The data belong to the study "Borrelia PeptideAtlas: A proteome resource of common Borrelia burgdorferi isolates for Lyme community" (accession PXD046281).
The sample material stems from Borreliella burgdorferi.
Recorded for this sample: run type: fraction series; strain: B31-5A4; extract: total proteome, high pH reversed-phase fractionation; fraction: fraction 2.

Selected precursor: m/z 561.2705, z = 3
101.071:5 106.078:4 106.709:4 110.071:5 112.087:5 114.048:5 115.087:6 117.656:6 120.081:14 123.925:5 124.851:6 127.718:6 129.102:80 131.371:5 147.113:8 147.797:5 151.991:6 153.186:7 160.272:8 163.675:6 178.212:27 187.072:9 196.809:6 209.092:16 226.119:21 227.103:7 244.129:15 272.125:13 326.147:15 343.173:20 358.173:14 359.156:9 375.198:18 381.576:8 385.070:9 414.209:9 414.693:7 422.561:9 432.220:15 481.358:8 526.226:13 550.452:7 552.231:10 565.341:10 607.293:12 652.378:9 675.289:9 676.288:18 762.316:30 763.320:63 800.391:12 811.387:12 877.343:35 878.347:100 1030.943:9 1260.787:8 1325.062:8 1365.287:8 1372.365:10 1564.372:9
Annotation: none made
Ranking: unidentified
Neutral mass: 1680.790 Da